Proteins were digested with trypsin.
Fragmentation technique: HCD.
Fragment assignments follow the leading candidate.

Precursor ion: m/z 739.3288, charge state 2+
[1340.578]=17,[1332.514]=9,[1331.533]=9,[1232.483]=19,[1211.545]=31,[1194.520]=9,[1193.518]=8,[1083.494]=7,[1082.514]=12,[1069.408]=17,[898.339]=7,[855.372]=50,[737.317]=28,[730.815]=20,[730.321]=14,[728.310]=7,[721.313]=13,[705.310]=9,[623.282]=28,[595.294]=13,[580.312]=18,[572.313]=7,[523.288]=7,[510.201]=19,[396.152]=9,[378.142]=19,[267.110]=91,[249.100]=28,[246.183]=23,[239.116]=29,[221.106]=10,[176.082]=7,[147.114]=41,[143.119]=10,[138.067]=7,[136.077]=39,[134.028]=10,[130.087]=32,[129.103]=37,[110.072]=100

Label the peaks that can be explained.
147.11 is y1, 246.18 is y2, 523.29 is y5, 580.31 is y6, 855.37 is y8, 1082.51 is y10, 1211.55 is y11, 1340.58 is y12, 267.11 is b2, 396.15 is b3, 510.20 is b4, 623.28 is b5, 898.34 is b7, 1069.41 is b10, 1232.48 is b11, 1331.53 is b12, 129.10 is y1-H2O, 130.09 is y1-NH3, 1193.52 is y11-H2O, 1194.52 is y11-NH3, 249.10 is b2-H2O, 378.14 is b3-H2O, 239.12 is a2, 730.32 is prec-H2O(2+), 730.82 is prec-NH3(2+), 110.07 is imm. H, 136.08 is imm. Y

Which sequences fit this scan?
1) HEQ(deam)NIDC(cam)GGGYVK (near certain, 98%)

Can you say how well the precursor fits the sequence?
The calculated m/z comes out at 739.3224, for an error of +8.6 ppm.

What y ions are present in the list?
y1, y2, y5, y6, y8, y10, y11 and y12.

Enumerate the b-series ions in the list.
b2, b3, b4, b5, b7, b10, b11 and b12.